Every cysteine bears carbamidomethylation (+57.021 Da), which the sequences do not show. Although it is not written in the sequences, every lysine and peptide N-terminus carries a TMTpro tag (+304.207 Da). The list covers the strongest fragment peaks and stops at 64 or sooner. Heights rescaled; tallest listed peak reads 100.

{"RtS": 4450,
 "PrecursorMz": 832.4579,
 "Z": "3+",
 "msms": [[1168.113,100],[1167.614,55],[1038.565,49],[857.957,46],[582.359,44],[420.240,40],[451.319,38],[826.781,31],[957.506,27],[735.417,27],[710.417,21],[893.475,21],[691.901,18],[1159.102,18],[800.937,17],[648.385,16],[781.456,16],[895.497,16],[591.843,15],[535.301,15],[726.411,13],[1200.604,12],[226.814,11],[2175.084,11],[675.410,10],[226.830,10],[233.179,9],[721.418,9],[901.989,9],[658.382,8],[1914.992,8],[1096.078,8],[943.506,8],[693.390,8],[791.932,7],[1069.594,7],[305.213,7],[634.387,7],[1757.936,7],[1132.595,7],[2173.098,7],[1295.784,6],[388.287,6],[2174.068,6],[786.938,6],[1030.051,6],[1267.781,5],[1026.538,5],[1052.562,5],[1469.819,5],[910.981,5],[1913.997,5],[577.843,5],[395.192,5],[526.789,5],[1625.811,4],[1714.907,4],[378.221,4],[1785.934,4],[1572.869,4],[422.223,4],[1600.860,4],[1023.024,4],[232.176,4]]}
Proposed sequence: DVRPPAELISSMNAQMK 0.99
Theoretical neutral mass: 2494.3533 Da
Matched intensity: 65%
Bond coverage: 12 of 16
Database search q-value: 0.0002
Neutral mass: 2494.352 Da
Marked peaks: 305.21 cleaved tag, 378.22 b4-NH3++, 395.19 PPAE internal, 420.24 b1, 451.32 y1, 526.79 b7-NH3++, 535.30 b7++, 582.36 y2, 591.84 b8++, 648.39 b9++, 658.38 b3-NH3, 675.41 b3, 691.90 b10++, 693.39 y3-NH3, 710.42 y3, 726.41 b11-H2O++, 735.42 b11++, 781.46 y4, 791.93 b12-H2O++, 800.94 b12++, 826.78 precursor-NH3+++, 857.96 b13++, 893.48 b14++, 895.50 y5, 910.98 y14++, 957.51 b15++, 1023.02 b16++, 1026.54 y6, 1030.05 y16-NH3++, 1038.57 y16++, 1052.56 b7-NH3, 1069.59 b7, 1200.60 y8, 1469.82 b11, 1572.87 a12, 1600.86 b12, 1714.91 b13, 1785.93 b14, 1914.00 b15, 1914.99 b15 13C

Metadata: Digestion protease: trypsin. The data come from Orbitrap Fusion Lumos.